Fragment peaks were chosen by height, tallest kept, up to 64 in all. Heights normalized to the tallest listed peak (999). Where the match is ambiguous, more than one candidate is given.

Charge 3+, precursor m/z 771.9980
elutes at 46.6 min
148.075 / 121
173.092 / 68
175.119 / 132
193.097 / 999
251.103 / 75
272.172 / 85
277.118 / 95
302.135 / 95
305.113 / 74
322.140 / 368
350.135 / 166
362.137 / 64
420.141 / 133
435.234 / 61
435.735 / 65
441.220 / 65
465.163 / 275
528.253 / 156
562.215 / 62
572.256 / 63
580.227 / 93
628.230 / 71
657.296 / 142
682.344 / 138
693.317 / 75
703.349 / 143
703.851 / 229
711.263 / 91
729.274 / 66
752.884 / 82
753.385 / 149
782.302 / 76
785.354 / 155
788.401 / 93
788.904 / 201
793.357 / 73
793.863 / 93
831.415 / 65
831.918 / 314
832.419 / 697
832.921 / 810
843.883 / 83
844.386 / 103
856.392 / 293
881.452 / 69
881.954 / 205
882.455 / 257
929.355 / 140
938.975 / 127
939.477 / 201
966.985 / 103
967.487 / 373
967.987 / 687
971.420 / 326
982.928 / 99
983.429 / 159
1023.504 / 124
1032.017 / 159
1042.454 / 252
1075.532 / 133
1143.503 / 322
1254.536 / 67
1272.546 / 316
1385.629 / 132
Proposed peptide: (+57.02)-YEDYTAEIETADAQESHER (55%); else YE(+57.02)DYTAEIETADAQESHER (15%); else another sequence or form (30%)
Measured neutral mass: 2312.972 Da
Ions assigned, assuming the first: 173.092 internal TA, 175.119 y1, 193.097 a1, 302.135 internal TAE, 322.140 a2, 350.135 b2, 441.220 y3, 465.163 b3, 528.253 y4, 572.256 y10++, 628.230 b4, 657.296 y5, 693.317 y12++, 711.263 b5-H2O, 729.274 b5, 782.302 b6-H2O, 785.354 y6, 793.357 y14++, 793.863 y14++ 13C, 843.883 y15++, 844.386 y15++ 13C, 856.392 y7, 929.355 b7, 971.420 y8, 982.928 y17++, 983.429 y17++ 13C, 1143.503 y10, 1385.629 y12

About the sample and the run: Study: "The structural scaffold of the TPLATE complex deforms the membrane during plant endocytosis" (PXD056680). The sample originates from Arabidopsis thaliana. Proteins were proteolysed with trypsin.